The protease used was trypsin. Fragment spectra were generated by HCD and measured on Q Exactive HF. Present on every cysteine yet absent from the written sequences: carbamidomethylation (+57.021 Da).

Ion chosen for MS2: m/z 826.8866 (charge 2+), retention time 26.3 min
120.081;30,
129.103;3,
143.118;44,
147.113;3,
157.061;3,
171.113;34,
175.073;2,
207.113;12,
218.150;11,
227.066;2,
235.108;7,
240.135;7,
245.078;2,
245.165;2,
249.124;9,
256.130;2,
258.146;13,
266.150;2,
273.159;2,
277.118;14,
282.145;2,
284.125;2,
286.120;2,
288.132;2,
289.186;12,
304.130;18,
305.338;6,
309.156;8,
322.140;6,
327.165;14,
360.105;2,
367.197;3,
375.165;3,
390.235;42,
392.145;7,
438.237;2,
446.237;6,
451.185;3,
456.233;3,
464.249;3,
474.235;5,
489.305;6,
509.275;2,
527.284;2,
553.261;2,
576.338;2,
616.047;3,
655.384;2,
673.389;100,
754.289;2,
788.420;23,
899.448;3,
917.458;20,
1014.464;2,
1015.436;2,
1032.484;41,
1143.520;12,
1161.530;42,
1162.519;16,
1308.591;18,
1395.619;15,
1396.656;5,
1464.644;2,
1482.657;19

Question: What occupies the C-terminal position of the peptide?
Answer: Lysine [K].

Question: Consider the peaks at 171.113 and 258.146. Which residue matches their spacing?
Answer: Observed 87.033, residue mass 87.032, matched to serine (S).

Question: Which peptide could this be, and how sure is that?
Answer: {"AVSSFEDEDPSVTAAK": 0.99}

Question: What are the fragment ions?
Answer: 673.389 y7+, 143.118 a2+, 1161.530 y11+, 390.235 y4+, 1032.484 y10+, 171.113 b2+, 120.081 F immonium, 788.420 y8+, 917.458 y9+, 1482.657 y14+, 1308.591 y12+, 304.130 int(SSF-H2O), 1395.619 y13+, 277.118 int(FE), 327.165 b4-H2O+, 258.146 b3+, 207.113 int(SF-CO), 1143.520 y11-H2O+, 289.186 y3+, 218.150 y2+, 249.124 int(FE-CO), 392.145 int(FED), 240.135 b3-H2O+, 235.108 int(SF), 322.140 int(SSF), 489.305 y5+, 474.235 b5-H2O+, 157.061 int(SS-H2O), 147.113 y1+, 129.103 y1-H2O+, 899.448 y9-H2O+, 451.185 int(SSFE), 1014.464 y10-H2O+, 527.284 int(PSVTAA), 227.066 int(ED-H2O), 360.105 int(DED), 245.078 int(ED), 576.338 y6+, 175.073 int(SS), 1464.644 y14-H2O+, 655.384 y7-H2O+

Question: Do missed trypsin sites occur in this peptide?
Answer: Missed cleavages: none.

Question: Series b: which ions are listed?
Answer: b2 and b3.